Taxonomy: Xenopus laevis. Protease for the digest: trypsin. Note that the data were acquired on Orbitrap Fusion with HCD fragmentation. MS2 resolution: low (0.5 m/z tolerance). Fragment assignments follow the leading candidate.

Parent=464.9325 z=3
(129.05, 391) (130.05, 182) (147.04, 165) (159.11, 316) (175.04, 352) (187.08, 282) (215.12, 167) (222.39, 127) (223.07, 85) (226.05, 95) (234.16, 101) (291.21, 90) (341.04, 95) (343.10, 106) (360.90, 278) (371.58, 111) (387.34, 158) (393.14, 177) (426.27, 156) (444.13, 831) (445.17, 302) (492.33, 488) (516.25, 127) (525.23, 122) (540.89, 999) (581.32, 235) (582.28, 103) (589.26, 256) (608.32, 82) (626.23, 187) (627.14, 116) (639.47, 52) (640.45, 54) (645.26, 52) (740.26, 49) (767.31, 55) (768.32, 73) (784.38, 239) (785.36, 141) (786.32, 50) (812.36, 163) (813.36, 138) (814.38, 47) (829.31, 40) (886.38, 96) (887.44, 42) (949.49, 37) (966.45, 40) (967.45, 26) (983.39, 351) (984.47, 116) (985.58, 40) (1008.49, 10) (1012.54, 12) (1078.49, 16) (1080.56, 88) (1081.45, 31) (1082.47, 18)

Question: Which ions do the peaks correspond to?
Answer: 175.04 [y1 +R], 444.13 [y4 +PTA], 581.32 [y5 +H], 291.21 [y5²⁺], 767.31 [y6 +W], 1080.56 [y9 +IVT], 540.89 [y9²⁺], 360.90 [y9³⁺], 426.27 [b4], 525.23 [b5 +V], 626.23 [b6 +T], 812.36 [b7 +W], 949.49 [b8 +H], 608.32 [b6-H2O], 129.05 [a1], 159.11 [imm. W], 445.17 [y4 isotope], 582.28 [y5 isotope], 1081.45 [y9 isotope]

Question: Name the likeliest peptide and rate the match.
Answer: RVGIVTWHPTAR (high, 99%)

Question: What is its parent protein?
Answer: Coronin (coro1c.L, A0A1L8HZY6), residues 395 to 406; the same sequence is also encoded elsewhere (other genes: 1).

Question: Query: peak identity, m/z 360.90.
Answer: The peak at m/z 360.90 is y9³⁺: the last 9 residues (IVTWHPTAR), charge 3+.

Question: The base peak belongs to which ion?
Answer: m/z 540.89 is due to y9²⁺, that is, the last 9 residues (IVTWHPTAR), charge 2+.

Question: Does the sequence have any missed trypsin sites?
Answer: 1, on the C-terminal side of R1.